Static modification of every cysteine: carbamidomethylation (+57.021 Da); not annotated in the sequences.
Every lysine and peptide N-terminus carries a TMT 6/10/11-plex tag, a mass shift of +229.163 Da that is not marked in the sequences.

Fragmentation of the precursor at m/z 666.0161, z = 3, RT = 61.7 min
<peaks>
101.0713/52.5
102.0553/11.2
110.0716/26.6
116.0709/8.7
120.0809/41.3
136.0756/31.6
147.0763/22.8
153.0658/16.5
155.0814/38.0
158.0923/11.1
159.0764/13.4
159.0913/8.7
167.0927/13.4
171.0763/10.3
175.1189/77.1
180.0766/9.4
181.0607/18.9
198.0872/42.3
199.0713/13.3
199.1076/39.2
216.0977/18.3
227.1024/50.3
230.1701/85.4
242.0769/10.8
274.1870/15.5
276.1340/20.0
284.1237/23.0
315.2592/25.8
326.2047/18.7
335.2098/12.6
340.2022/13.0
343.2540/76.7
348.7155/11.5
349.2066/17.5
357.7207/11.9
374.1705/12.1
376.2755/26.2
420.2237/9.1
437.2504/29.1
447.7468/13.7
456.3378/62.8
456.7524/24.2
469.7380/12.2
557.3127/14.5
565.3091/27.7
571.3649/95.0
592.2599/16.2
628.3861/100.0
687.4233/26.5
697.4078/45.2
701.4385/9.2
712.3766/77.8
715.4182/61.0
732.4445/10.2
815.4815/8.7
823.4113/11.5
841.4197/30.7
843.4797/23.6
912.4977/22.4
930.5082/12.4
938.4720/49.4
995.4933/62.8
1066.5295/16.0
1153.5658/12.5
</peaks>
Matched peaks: 175.1189 = y1 +R, 274.1870 = y2 +V, 437.2504 = y3 +Y, 565.3091 = y4 +Q, 712.3766 = y5 +F, 841.4197 = y6 +E, 938.4720 = y7 +P, 469.7380 = y7²⁺, 995.4933 = y8 +G, 1066.5295 = y9 +A, 1153.5658 = y10 +S, 343.2540 = b1 +L, 456.3378 = b2 +I, 571.3649 = b3 +D, 628.3861 = b4 +G, 715.4182 = b5 +S, 843.4797 = b6 +Q, 930.5082 = b7 +S, 158.0923 = y1-NH3, 420.2237 = y3-NH3, 823.4113 = y6-H2O, 697.4078 = b5-H2O, 912.4977 = b7-H2O, 315.2592 = a1, 687.4233 = a5, 815.4815 = a6, 155.0814 = int(GP), 159.0764 = int(SA), 198.0872 = int(SQ-H2O), 199.1076 = int(PE-CO), 216.0977 = int(SQ), 227.1024 = int(PE), 276.1340 = int(FQ), 284.1237 = int(GPE), 374.1705 = int(PEF), 101.0713 = Imm-Q, 102.0553 = Imm-E, 120.0809 = Imm-F, 136.0756 = Imm-Y, 230.1701 = tag ion
Peptide matches:
1. LIDGSQSAGPEFQYVR (almost certain)
Elemental formula: C86[13C]4H139N22[15N]O28
Calculated mass: 1995.0264 Da
Precursor error: +0.0 ppm
Explained intensity: 80%
From protein: Collagen alpha-3(VI) chain (COL6A3, P12111)
Protein's organism: Homo sapiens
Observed mass: 1995.026 Da
Peptide ends: one end was not made by the enzyme

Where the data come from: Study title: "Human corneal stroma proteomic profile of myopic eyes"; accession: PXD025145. The sample was obtained from Homo sapiens. Sample details: run type: fraction series; material: corneal stroma tissue (surgical lenticule); clinical group: myopia; tmt channels: low myopia (3 pools) and high myopia (3 pools); fraction: fraction 5. Enzyme: trypsin. Setup: Q Exactive, HCD.